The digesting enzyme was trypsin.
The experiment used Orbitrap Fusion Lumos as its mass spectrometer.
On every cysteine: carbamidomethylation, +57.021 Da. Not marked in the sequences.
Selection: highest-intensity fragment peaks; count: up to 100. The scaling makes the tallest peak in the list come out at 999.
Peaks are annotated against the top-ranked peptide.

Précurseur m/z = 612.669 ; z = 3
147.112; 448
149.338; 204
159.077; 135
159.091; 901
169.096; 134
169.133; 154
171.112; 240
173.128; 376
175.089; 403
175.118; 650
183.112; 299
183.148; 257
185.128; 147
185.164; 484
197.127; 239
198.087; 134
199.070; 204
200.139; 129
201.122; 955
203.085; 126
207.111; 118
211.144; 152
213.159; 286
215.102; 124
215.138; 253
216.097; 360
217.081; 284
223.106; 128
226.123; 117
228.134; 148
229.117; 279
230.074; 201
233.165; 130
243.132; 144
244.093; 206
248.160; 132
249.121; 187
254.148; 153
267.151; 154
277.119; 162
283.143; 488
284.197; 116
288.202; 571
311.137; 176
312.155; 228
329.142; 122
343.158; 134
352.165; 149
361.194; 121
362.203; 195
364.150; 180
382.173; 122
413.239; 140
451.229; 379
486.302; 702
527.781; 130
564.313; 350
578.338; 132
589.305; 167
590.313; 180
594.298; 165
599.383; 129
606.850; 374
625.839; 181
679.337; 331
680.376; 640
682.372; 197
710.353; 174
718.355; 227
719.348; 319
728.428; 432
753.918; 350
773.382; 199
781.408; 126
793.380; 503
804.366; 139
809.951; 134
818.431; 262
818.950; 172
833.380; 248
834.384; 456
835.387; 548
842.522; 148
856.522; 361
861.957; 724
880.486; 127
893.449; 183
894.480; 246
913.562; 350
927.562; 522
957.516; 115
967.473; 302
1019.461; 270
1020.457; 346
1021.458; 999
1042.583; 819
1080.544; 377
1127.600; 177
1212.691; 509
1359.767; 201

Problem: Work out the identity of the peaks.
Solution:
| m/z | ion |
|---|---|
| 173.128 | a2 |
| 175.118 | y1 |
| 183.112 | b2-H2O |
| 201.122 | b2 |
| 228.134 | y4-NH3^2+ |
| 312.155 | b3-H2O |
| 352.165 | internal FFG |
| 364.150 | internal SEF |
| 413.239 | y7-NH3^2+ |
| 578.338 | y10^2+ |
| 606.850 | y11^2+ |
| 680.376 | y12^2+ |
| 753.918 | y13^2+ |
| 773.382 | b14-NH3^2+ |
| 818.431 | y14^2+ |
| 842.522 | y7 |
| 861.957 | y15^2+ |
| 1042.583 | y9 |
| 1212.691 | y11 |
| 1359.767 | y12 |

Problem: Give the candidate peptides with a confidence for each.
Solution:
#1 ISEFFGIEAKEIPTVR: 99%
Apparently also in the isolation window: AMWDEWDLR (2+), giving b2 203.085, y2 288.202, y4 589.305, y5 718.355, y6 833.380, y7 1019.461